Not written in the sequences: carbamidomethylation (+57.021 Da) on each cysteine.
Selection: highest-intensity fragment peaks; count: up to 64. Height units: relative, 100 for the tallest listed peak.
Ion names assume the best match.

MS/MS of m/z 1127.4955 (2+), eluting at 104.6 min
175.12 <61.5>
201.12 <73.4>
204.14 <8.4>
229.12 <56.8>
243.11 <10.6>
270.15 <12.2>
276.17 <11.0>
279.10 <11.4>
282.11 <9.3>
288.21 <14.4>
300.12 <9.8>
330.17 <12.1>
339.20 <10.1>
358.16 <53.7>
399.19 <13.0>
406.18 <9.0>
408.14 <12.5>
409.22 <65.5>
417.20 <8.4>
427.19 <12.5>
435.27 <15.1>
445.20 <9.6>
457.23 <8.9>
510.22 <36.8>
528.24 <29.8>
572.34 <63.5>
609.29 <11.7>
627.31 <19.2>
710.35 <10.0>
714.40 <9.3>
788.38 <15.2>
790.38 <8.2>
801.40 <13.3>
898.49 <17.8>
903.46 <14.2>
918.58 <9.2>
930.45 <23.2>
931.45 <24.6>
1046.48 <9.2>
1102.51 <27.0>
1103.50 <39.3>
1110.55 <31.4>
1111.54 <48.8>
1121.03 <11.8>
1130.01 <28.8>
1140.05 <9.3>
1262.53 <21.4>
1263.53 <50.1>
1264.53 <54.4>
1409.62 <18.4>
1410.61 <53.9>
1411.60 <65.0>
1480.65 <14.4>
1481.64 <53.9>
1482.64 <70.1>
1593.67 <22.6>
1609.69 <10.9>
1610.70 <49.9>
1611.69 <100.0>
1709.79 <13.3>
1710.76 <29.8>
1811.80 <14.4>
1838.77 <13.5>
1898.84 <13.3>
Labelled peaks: 175.12 y1; 288.21 y2; 435.27 y3; 572.34 y4; 801.40 y6; 930.45 y7; 1102.51 y9; 1262.53 y10; 1409.62 y11; 1480.65 y12; 1609.69 y13; 229.12 b2; 358.16 b3; 445.20 b4; 427.19 b4-H2O; 528.24 b5-H2O; 627.31 b6-H2O; 201.12 a2; 330.17 a3; 931.45 y7 isotope
Leading candidate: DLESTVEAFCGDENDHFLR (99%)
Modifications: only the fixed ones; Theoretical neutral mass: 2252.9644 Da; Error: +5.3 ppm; Explained intensity: 34%; Bonds covered: 14 of 18; Order not fixed by the main ion series: D1-L2, T5-V6, G11-D12, N14-D15

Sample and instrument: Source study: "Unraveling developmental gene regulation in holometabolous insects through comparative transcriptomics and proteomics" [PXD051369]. Organism(s): Bombyx mori. Proteolysis was carried out with trypsin. Fragmentation was carried out by HCD, with Orbitrap Exploris 480 as the instrument.